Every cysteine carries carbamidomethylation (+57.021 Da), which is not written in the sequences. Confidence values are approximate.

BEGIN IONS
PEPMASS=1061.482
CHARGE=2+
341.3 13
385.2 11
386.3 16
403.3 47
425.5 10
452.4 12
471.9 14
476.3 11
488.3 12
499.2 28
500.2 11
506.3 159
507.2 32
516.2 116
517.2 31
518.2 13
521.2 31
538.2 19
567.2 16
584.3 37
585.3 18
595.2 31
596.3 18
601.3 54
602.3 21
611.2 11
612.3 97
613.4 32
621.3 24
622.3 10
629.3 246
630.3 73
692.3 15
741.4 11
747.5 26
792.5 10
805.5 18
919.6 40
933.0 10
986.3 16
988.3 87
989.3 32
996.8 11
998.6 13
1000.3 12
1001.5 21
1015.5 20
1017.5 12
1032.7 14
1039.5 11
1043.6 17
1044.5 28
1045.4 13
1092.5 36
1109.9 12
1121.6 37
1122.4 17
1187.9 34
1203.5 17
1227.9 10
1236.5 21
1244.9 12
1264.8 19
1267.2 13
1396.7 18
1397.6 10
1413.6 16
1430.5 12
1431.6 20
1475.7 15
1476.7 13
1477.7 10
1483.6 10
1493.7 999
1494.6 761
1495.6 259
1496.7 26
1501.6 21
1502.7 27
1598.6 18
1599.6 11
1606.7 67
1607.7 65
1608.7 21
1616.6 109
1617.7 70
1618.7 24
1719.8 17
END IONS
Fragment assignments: [(403.3, "b3"), (499.2, "b4-NH3"), (500.2, "b4-NH3 isotope"), (506.3, "y4"), (507.2, "y4 isotope"), (516.2, "b4"), (517.2, "b4 isotope"), (601.3, "a5"), (612.3, "b5-NH3"), (613.4, "b5-NH3 isotope"), (621.3, "y5"), (622.3, "y5 isotope"), (629.3, "b5"), (630.3, "b5 isotope"), (747.5, "y13 2+"), (919.6, "y8"), (1001.5, "b8"), (1121.6, "y10"), (1122.4, "y10 isotope"), (1236.5, "y11"), (1493.7, "y13"), (1494.6, "y13 isotope"), (1501.6, "b13"), (1606.7, "y14"), (1607.7, "y14 isotope"), (1616.6, "b14"), (1617.7, "b14 isotope")]
Best hit: CQNLLPCDSDNLADPYVK, 0.99
Cleavages seen: 8 of 17 | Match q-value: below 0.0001 | Residues the ladder does not order: C1-N3, P6-C7, S9-D10, N11-A13, P15-K18

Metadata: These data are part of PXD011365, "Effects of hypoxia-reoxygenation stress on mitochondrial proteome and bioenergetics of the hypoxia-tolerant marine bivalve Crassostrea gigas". Taxonomy: Magallana gigas. Sample conditions: material: gill mitochondria; extract: phosphoprotein-enriched mitochondrial proteins. Cleavage enzyme: trypsin. Fragment masses are of low resolution, good to about 0.5 m/z.